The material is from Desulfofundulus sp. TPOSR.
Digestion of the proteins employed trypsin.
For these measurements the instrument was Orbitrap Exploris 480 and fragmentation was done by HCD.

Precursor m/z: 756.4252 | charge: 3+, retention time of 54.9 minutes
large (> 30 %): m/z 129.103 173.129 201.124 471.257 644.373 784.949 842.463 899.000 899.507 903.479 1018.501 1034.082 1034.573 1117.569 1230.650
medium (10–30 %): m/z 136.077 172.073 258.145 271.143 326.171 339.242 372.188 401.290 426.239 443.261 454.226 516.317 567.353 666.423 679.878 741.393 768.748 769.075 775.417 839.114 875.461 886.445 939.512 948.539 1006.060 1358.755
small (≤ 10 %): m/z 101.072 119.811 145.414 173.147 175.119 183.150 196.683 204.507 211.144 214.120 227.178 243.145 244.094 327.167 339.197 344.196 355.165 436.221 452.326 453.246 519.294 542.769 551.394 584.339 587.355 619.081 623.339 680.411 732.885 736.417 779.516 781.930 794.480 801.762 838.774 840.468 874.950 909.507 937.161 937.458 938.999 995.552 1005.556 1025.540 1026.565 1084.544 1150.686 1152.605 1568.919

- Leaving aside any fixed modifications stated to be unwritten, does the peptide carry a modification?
  Yes. Present: deamidation on Q13.

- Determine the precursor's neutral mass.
  Result 2266.254 Da; calc: (m/z − 1.00728) × 3.

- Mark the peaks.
  m/z 175.119: y1 +R
m/z 401.290: y3 +IL
m/z 516.317: y4 +D
m/z 587.355: y5 +A
m/z 644.373: y6 +G
m/z 775.417: y7 +M
m/z 903.479: y8 +Q
m/z 899.000: y16^2
m/z 948.539: y17^2 +V
m/z 1005.556: y18^2 +N
m/z 1034.082: y19^2 +G
m/z 201.124: b2 +SL
m/z 258.145: b3 +G
m/z 372.188: b4 +N
m/z 471.257: b5 +V
m/z 886.445: y8-17
m/z 840.468: y15-18^2
m/z 355.165: b4-17
m/z 453.246: b5-18
m/z 454.226: b5-17
m/z 173.129: a2
m/z 344.196: a4
m/z 443.261: a5
m/z 244.094: GAD internal
m/z 271.143: GNV internal
m/z 326.171: DPL internal
m/z 339.242: PLK internal
m/z 551.394: PLKVI internal
m/z 101.072: immonium Q
m/z 899.507: y16^2 iso1
m/z 1006.060: y18^2 iso1

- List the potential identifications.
  SLGNVVDPLKVIQ[+0.9840]QMGADILR
How sure: 90%
Lower-ranked matches: none found